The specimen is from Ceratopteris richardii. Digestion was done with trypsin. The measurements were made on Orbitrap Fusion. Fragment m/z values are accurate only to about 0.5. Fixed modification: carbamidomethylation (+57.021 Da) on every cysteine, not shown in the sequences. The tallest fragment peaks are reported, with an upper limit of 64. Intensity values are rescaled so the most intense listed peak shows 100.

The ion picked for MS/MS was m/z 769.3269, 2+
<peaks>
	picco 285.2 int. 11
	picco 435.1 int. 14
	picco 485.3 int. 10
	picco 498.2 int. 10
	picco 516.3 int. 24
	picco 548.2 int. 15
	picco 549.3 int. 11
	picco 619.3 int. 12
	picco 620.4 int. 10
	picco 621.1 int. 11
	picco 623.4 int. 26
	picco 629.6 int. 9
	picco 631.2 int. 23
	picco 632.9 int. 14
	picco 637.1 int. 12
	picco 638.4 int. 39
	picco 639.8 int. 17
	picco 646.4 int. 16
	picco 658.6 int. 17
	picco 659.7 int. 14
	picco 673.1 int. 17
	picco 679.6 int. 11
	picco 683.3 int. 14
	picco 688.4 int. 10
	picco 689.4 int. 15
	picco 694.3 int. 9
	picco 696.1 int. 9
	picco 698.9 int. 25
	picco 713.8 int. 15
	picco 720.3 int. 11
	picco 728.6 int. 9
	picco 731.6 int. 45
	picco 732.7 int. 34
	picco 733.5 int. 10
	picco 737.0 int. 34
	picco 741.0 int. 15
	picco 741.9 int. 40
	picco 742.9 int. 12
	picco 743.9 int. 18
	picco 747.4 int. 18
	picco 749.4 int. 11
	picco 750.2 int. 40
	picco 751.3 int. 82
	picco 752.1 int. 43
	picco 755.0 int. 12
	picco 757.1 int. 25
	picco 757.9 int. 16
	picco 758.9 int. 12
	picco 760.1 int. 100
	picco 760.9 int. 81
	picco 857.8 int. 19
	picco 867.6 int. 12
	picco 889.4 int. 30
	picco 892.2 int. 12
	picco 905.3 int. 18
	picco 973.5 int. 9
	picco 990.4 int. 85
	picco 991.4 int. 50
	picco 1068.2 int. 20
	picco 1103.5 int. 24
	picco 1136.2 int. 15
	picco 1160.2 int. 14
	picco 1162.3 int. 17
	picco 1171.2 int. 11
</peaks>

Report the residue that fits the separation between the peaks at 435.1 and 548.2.
The interval measures 113.1 and matches leucine or isoleucine (L/I), residue mass 113.1.

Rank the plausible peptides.
FDDGLTESQM[Oxidation]LEH [0.99]

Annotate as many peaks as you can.
285.2 [y2] | 435.1 [b4] | 548.2 [b5] | 631.2 [b6-H2O] | 638.4 [y11++] | 673.1 [y5] | 889.4 [y7] | 990.4 [y8] | 991.4 [y8 iso1] | 1103.5 [y9]

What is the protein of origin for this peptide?
Glycine cleavage system P protein (KP509_33G048300, A0A8T2QQG9), residues 118 to 130.

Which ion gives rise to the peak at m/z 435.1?
The peak at m/z 435.1 belongs to b4, i.e. the first 4 residues (FDDG), charge 1+.

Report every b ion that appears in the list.
b4 and b5.

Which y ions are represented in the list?
y2, y5, y7, y8, y9 and y11.